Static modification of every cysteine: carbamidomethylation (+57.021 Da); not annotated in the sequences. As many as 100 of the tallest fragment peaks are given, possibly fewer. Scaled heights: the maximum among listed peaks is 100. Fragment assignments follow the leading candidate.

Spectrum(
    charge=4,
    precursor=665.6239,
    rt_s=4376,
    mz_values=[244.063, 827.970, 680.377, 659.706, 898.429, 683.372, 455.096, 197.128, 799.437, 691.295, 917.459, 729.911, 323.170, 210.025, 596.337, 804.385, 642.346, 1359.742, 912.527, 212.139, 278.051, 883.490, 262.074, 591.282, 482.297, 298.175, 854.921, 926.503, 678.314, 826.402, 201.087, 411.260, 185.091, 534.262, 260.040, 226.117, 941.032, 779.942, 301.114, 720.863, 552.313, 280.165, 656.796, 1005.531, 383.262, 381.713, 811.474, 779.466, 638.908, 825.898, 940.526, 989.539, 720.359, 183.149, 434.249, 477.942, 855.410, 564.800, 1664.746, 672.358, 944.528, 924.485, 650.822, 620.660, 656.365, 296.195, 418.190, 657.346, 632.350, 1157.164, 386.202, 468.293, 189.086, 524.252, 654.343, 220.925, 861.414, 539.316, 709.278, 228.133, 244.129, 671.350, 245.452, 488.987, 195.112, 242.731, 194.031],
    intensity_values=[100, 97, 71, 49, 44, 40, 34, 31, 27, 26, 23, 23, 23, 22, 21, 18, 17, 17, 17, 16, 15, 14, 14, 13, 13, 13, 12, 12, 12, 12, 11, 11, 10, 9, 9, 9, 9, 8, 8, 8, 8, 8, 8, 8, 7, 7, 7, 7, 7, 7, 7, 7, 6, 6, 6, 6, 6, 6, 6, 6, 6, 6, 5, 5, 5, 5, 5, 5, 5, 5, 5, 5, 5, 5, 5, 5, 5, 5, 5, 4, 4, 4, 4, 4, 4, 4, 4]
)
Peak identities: y16++ at 827.970, y13++ at 680.377, b20+++ at 659.706, b8 at 683.372, y14++ at 729.911, internal PPQ at 323.170, b7 at 596.337, y13 at 1359.742, y17-NH3++ at 883.490, b5 at 482.297, b3 at 298.175, y9 at 926.503, b4 at 411.260, b2 at 185.091, internal GAP at 226.117, y18++ isotope at 941.032, y16+++ at 552.313, b3-H2O at 280.165, b11 at 1005.531, a4 at 383.262, y8 at 811.474, y18++ at 940.526, internal PAHK at 434.249, internal PVV at 296.195, y4 at 468.293, b6 at 539.316
Putative peptide: SPLLAGGSPPQPVVPAHKDKSGAPPVR
Posterior probability: 0.99
Chemical formula: C119H195N35O34
Mass error: +2.2 ppm
Intensity explained: 41%
Neutral mass: 2658.466 Da

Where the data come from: Organisms in this study: Homo sapiens and Mus musculus. enzyme=trypsin. The mass spectrometer was Q Exactive.